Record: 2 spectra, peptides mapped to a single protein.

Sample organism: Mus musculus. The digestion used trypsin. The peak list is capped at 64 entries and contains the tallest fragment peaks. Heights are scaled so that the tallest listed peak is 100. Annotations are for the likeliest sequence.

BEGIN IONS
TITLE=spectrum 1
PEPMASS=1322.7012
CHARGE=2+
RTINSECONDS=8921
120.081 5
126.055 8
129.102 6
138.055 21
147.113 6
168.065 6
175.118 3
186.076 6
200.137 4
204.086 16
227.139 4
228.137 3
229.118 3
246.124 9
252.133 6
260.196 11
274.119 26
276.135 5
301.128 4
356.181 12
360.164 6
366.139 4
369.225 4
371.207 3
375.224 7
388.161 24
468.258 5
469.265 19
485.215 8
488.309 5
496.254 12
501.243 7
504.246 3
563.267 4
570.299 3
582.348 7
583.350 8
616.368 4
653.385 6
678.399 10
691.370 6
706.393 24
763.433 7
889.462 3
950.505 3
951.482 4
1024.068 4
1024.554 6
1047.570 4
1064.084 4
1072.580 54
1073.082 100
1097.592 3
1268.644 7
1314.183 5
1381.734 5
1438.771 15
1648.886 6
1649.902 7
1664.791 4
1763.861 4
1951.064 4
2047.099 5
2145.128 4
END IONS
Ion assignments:
147.113	y1
260.196	y2
375.224	y3
488.309	y4
616.368	y5
763.433	y6
1047.570	y9
1438.771	y12
1648.886	y14
2047.099	y18
1024.068	y18++
1072.580	y19++
274.119	b2
388.161	b3
501.243	b4
129.102	y1-H2O
1064.084	y19-NH3++
246.124	a2
360.164	a3
1314.183	parent-NH3++
252.133	int PPG
496.254	int PPGPF
504.246	int FQLD
120.081	immonium F
1073.082	y19++ M+1
1649.902	y14 M+1
What it could be: {"SWNLPPGPFPIPFFGNIFQLDLK": "secure"}

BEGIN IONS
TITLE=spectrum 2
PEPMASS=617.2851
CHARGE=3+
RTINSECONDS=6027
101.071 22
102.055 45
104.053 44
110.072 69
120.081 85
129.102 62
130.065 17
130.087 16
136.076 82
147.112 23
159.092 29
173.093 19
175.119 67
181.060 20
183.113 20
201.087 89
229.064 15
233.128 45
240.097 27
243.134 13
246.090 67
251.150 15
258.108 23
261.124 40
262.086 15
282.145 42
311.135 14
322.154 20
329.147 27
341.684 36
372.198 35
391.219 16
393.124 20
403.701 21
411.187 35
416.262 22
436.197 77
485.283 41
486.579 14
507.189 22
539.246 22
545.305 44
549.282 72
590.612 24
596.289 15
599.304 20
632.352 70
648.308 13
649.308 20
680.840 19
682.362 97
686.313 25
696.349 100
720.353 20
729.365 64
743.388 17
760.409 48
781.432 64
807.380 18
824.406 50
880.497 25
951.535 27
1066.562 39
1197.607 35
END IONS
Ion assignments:
175.119	y1
416.262	y3
545.305	y4
682.362	y5
341.684	y5++
781.432	y6
391.219	y6++
880.497	y7
951.535	y8
1066.562	y9
1197.607	y10
599.304	y10++
680.840	y11++
729.365	y12++
486.579	y12+++
246.090	b2
393.124	b3
720.353	y12-H2O++
229.064	b2-NH3
507.189	int PYMD
101.071	immonium Q
102.055	immonium E
104.053	immonium M
110.072	immonium H
136.076	immonium Y
What it could be: {"MNM[+15.9949]PYMDAVVHEIQR": "probable", "M[+15.9949]NMPYMDAVVHEIQR": "outside chance"}

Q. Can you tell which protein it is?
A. Cytochrome P450 2E1 (Cyp2e1, Q05421).

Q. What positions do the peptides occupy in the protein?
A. SWNLPPGPFPIPFFGNIFQLDLK (29-51), MNMPYMDAVVHEIQR (345-359).

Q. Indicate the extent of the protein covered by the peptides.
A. The peptides cover 38 of the 493 residues, i.e. 8%.